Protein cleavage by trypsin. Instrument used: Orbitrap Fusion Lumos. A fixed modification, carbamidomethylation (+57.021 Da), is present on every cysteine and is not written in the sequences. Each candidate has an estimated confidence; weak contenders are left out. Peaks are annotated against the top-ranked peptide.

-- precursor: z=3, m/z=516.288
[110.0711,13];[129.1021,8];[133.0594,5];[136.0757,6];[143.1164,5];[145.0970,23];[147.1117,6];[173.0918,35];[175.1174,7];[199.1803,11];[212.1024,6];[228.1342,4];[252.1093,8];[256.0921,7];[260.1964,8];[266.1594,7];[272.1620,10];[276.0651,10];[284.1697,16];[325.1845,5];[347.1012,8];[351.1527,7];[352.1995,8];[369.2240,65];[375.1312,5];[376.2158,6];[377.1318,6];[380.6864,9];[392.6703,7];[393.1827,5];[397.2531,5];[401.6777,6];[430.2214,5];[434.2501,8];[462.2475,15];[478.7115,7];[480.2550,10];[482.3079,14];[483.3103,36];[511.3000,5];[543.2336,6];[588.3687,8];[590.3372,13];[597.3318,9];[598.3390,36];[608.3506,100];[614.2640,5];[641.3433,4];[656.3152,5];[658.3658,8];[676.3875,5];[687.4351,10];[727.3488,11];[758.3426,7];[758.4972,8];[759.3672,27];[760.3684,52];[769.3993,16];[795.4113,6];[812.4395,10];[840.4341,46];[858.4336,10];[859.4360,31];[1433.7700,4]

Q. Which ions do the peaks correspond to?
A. 147.1117: y1 +K, 284.1697: y2 +H, 397.2531: y3 +L, 511.3000: y4 +N, 608.3506: y5 +P, 1433.7700: y12, 641.3433: b5, 769.3993: b6 +Q, 840.4341: b7 +A, 129.1021: y1-H2O, 266.1594: y2-H2O, 199.1803: a2, 812.4395: a7, 325.1845: internal PNL, 462.2475: internal PNLH, 543.2336: internal NHYQ, 110.0711: immonium H, 136.0757: immonium Y

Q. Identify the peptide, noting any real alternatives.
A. LLNHYQAVPNLHK (secure)

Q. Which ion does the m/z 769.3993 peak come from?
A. m/z 769.3993 is labelled b6, which refers to the first 6 residues (LLNHYQ), charge 1+.

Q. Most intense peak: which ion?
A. Identity of m/z 608.3506: y5 - the last 5 residues (PNLHK), charge 1+.

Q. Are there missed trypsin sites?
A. No site was missed.

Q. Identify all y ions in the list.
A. y1, y2, y3, y4, y5 and y12.